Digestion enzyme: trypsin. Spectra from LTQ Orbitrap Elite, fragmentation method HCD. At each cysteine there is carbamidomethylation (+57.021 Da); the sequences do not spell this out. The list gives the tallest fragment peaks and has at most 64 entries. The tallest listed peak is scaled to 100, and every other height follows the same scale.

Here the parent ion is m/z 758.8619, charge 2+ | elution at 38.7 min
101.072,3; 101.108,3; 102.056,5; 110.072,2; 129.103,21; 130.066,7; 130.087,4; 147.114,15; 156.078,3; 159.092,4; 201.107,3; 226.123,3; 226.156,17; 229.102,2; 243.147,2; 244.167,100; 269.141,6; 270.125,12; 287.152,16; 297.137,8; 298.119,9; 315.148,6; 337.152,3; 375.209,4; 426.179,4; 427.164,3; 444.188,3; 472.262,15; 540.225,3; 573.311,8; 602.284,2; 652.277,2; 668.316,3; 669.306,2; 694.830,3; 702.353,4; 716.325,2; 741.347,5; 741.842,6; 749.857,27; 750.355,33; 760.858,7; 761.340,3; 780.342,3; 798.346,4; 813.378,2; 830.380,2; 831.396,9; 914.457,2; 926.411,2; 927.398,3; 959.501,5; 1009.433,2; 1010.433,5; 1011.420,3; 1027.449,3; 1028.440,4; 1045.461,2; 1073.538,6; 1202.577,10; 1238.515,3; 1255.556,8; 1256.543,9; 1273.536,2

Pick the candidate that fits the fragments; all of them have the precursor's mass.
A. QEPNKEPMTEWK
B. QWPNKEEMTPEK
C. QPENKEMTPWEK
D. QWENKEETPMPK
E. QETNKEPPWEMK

D: QWENKEETPMPK. Ion types: b and y; matched: 2 for A, 4 for B, 3 for C, 14 for D and 2 for E.

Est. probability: 99%
Interpreted peaks: 101.072 is a1, 101.108 is immonium K, 102.056 is immonium E, 129.103 is y1-H2O, 130.087 is y1-NH3, 147.114 is y1, 159.092 is immonium W, 201.107 is internal PM-CO, 226.156 is y2-H2O, 229.102 is internal PM, 243.147 is internal NK, 244.167 is y2, 287.152 is a2, 297.137 is b2-H2O, 298.119 is b2-NH3, 315.148 is b2, 375.209 is y3, 426.179 is b3-H2O, 427.164 is b3-NH3, 444.188 is b3, 472.262 is y4, 540.225 is b4-H2O, 573.311 is y5, 668.316 is b5-H2O, 669.306 is b5-NH3, 694.830 is y11++, 702.353 is y6, 749.857 is p-H2O++, 750.355 is p-NH3++, 798.346 is b6-NH3, 813.378 is y7-H2O, 831.396 is y7, 926.411 is b7-H2O, 927.398 is b7-NH3, 959.501 is y8, 1027.449 is b8-H2O, 1028.440 is b8-NH3, 1045.461 is b8, 1073.538 is y9, 1202.577 is y10, 1255.556 is b10-H2O, 1256.543 is b10-NH3